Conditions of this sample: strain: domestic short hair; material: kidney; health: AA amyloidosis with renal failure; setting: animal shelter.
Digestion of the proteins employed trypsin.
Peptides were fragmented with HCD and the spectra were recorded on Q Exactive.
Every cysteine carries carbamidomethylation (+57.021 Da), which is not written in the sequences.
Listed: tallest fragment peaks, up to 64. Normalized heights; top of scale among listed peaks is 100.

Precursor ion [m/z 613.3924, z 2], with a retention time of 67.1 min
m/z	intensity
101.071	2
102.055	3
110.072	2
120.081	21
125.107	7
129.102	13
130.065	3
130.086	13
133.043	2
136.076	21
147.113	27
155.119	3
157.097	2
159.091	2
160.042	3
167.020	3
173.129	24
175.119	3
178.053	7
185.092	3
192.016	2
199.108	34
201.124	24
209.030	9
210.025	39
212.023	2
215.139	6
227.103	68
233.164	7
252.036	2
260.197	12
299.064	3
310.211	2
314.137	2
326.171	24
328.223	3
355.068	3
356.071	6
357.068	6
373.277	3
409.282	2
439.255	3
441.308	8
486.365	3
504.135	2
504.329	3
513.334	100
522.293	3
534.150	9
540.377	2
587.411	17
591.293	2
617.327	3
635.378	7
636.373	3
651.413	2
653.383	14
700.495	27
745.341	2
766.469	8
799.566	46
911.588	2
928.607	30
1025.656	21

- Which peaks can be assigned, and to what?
  y1 at 147.11 | y2 at 260.20 | y3 at 373.28 | y4 at 486.37 | y5 at 587.41 | y6 at 700.50 | y7 at 799.57 | y8 at 928.61 | y9 at 1025.66 | y9^2 at 513.33 | b2 at 201.12 | y1-H2O at 129.10 | y1-NH3 at 130.09 | y8-NH3 at 911.59 | y9-H2O^2 at 504.33 | a2 at 173.13 | SP-CO internal at 157.10 | SP internal at 185.09 | PE-CO internal at 199.11 | LT internal at 215.14 | PE internal at 227.10 | LTL-H2O internal at 310.21 | SPE internal at 314.14 | PEV internal at 326.17 | LTL internal at 328.22 | PEVL internal at 439.26 | LTLL internal at 441.31 | PEVLTL internal at 653.38 | imm. E at 102.06

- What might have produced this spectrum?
  LSPEVLTLLIK
Estimated probability: 99%